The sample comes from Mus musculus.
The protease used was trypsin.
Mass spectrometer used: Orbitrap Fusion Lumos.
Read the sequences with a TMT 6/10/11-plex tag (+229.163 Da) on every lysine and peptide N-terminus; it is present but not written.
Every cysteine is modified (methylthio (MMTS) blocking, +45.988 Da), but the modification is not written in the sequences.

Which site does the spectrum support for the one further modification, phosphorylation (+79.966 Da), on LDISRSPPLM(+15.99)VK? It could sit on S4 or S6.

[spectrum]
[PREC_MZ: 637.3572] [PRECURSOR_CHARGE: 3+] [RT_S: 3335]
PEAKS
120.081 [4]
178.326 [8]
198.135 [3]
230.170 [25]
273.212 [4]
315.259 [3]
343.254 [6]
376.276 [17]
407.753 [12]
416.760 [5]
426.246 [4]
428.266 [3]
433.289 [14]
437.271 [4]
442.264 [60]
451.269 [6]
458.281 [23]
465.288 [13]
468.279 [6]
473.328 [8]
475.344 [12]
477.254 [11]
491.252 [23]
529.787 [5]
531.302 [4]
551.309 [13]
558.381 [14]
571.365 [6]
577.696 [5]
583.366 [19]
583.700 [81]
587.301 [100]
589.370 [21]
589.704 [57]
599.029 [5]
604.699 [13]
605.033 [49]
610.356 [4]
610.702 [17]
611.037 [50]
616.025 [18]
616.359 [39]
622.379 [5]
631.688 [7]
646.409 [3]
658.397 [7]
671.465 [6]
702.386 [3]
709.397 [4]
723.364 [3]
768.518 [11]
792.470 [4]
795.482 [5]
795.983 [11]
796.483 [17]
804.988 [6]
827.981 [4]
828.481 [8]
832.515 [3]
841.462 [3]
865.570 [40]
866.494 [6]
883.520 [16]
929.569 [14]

With the modification on S6 there is a fit to b5++ at 407.753 and b4 at 658.397; with it on S4 there is not. Site assignment: S6 (LDISRS(+79.97)PPLM(+15.99)VK).

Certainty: 0.99
Peaks accounted for: y1 at 376.276, y2 at 475.344, y3 at 622.379, y5 at 832.515, y5++ at 416.760, y6 at 929.569, y6++ at 465.288, b1 at 343.254, b2 at 458.281, b3 at 571.365, b4 at 658.397, b5++ at 407.753, b6++ at 491.252, y3-CH4SO at 558.381, y4-CH4SO at 671.465, y5-CH4SO at 768.518, y6-CH4SO at 865.570, y6-CH4SO++ at 433.289, b5-H2O at 796.483, b6-H3PO4 at 883.520, b6-H3PO4++ at 442.264, a1 at 315.259, p-H3PO4+++ at 604.699, p-CH4SO+++ at 616.025, p-NH3+++ at 631.688, tag ion at 230.170, p-CH4SO+++ isotope at 616.359